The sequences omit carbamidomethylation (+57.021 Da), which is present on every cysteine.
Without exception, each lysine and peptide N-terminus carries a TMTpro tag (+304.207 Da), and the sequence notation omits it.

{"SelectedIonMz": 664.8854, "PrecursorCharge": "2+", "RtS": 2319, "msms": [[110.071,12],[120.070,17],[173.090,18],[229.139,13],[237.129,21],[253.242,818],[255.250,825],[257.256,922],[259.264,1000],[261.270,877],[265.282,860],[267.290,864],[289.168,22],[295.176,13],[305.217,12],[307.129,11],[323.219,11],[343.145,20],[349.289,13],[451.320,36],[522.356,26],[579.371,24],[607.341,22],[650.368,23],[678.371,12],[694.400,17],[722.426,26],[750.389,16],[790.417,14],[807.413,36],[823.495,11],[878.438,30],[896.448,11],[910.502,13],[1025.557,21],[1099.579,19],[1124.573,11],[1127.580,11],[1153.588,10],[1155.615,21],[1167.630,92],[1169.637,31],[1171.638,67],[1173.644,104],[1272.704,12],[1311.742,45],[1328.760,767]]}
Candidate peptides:
#1 NSTAEAK: good, 90%
PTMs: only the fixed ones | Molecular formula: C44[13C]14H99N11[15N]4O19 | Calculated mass: 1327.7593 Da | Precursor error: -2.3 ppm | Matched intensity: 12% | Cleavages seen: 6 of 6 | Observed mass: 1327.756 Da
Identified fragments:
451.320 y(1)
522.356 y(2)
607.341 b(3)
678.371 b(4)
722.426 y(4)
807.413 b(5)
823.495 y(5)
878.438 b(6)
910.502 y(6)
1328.760 precursor

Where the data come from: The origin of the sample is Cricetulus griseus. Sample conditions: run type: fraction series; strain: CHO-K1 GS; material: cells; extract: tryptic peptides, high pH reversed-phase fraction; fraction: fraction 2. Enzyme: trypsin. Mass spectrometer: timsTOF Pro.